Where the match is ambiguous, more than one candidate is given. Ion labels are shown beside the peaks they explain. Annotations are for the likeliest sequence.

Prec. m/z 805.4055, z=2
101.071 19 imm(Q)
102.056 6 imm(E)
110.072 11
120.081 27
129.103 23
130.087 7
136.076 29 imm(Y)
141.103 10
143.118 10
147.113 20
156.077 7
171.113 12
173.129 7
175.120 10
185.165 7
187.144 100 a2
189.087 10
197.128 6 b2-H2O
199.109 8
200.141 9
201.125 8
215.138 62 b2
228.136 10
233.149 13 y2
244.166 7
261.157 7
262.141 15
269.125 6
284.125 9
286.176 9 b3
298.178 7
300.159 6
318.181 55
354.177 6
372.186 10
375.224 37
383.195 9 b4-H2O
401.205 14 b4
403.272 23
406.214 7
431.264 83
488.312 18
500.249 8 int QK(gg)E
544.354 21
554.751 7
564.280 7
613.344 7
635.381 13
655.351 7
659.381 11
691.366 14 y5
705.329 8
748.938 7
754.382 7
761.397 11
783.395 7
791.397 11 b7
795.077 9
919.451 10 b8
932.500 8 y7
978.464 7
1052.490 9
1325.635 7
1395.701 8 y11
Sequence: TLADYNIQK(gg)ESTL
Estimated probability: 0.99
Mods: a diglycine remnant of ubiquitin on K9 | Calculated monoisotopic mass: 1608.7995 Da | Mass error: -1.9 ppm | Matched intensity: 34% | Bond coverage: 7 of 12 | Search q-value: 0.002

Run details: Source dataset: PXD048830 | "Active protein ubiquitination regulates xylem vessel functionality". This sample is of Arabidopsis thaliana origin. Experimental condition: material: seedling; treatment: dexamethasone (DEX); dose: 10 uM; time: 6 h; medium: Murashige and Skoog medium; extract: ubiquitin remnant (K-ε-GG) peptide immunoprecipitation. Protein cleavage by trypsin. The fragmentation method was HCD, and the measurements were made on Q Exactive Plus.